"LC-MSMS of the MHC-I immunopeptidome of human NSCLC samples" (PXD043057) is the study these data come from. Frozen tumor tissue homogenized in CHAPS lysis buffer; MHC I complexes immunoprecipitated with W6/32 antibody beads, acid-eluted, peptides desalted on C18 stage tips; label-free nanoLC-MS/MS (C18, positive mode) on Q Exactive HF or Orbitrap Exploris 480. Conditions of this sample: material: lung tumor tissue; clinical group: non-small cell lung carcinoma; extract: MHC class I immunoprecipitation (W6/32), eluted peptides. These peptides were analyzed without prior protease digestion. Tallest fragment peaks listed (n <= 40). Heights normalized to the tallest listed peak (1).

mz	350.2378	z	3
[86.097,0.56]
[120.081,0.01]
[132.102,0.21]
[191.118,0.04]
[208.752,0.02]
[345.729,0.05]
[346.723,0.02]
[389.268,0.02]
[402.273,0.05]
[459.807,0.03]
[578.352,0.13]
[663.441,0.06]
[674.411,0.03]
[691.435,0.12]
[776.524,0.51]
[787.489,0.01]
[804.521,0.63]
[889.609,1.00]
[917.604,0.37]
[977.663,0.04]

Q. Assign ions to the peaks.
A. imm(L/I) 86.097, y1 132.102, b5 578.352, a6 663.441, b6-NH3 674.411, b6 691.435, a7 776.524, b7-NH3 787.489, b7 804.521, a8 889.609, b8 917.604, y8 977.663

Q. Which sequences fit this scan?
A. APRPRLLLL (99%)

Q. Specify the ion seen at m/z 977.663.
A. The peak at m/z 977.663 is the ion y8, which here means the last 8 residues (PRPRLLLL), charge 1+.

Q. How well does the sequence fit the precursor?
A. Error in ppm: -0.1 (calculated m/z 350.2378).

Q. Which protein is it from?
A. TGF-beta receptor type-1 (TGFBR1, P36897), residues 7 to 15.